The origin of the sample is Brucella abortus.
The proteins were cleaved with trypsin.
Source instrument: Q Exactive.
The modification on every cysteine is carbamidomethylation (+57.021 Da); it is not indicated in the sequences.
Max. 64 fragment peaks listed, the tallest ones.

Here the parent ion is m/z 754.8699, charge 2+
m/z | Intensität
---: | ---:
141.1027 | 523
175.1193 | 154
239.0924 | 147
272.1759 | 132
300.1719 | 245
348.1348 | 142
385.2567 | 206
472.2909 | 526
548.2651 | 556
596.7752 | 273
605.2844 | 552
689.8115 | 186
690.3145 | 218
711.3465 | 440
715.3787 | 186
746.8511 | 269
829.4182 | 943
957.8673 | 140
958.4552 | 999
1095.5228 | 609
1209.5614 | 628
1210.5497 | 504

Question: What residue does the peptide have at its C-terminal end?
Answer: The residue is arginine (R).

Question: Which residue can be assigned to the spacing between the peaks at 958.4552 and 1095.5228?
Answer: The gap amounts to 137.0676; the matching residue is histidine (H) at residue mass 137.0589.

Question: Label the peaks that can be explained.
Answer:
175.1193	y1
272.1759	a2
300.1719	b2
385.2567	y3
472.2909	y4
548.2651	y9(2+)
596.7752	y10-NH3(2+)
605.2844	y10(2+)
689.8115	y11-NH3(2+)
690.3145	y11-NH3(2+) 13C
715.3787	y6
829.4182	y7
958.4552	y8
1095.5228	y9
1209.5614	y10

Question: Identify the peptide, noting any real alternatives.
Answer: IWNHENNESPLR
Probability correct: 0.99

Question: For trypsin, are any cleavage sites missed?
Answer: No site was missed.